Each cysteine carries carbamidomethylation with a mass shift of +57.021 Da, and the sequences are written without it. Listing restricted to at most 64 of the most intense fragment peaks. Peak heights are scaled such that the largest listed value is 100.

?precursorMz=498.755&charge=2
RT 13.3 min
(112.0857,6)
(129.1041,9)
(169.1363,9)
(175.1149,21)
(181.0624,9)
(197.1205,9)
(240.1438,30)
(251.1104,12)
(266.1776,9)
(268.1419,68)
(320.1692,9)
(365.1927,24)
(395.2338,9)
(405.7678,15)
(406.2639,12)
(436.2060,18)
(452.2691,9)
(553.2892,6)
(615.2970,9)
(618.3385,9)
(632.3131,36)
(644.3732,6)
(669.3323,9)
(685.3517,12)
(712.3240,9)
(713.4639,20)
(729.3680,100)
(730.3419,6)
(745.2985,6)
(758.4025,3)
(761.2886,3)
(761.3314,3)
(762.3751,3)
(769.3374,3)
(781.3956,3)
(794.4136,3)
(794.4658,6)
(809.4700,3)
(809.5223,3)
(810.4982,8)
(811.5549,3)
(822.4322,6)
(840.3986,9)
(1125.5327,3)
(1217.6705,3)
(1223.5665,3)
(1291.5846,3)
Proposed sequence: [-17.0265]-QRPPVTCR, 70%
Neutral mass: 995.495 Da
Fragment annotation:
(112.0857,6) imm. R-NH3
(129.1041,9) ?
(169.1363,9) ?
(175.1149,21) ?
(181.0624,9) ?
(197.1205,9) ?
(240.1438,30) a(2)+
(251.1104,12) b(2)-NH3+
(266.1776,9) ?
(268.1419,68) b(2)+
(320.1692,9) ?
(365.1927,24) b(3)+
(395.2338,9) ?
(405.7678,15) ?
(406.2639,12) ?
(436.2060,18) y(3)+
(452.2691,9) ?
(553.2892,6) ?
(615.2970,9) y(5)-NH3+
(618.3385,9) ?
(632.3131,36) y(5)+
(644.3732,6) ?
(669.3323,9) ?
(685.3517,12) ?
(712.3240,9) ?
(713.4639,20) ?
(729.3680,100) y(6)+
(730.3419,6) ?
(745.2985,6) ?
(758.4025,3) ?
(761.2886,3) ?
(761.3314,3) ?
(762.3751,3) ?
(769.3374,3) ?
(781.3956,3) ?
(794.4136,3) ?
(794.4658,6) ?
(809.4700,3) ?
(809.5223,3) ?
(810.4982,8) ?
(811.5549,3) ?
(822.4322,6) ?
(840.3986,9) ?
(1125.5327,3) ?
(1217.6705,3) ?
(1223.5665,3) ?
(1291.5846,3) ?

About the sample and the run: Species of origin: Oryctolagus cuniculus. Conditions of this sample: strain: paternal line R; material: seminal plasma; extract: 1D SDS-PAGE gel slices, in-gel trypsin digest. Digestion of the proteins employed trypsin. Which instrument? TripleTOF 5600.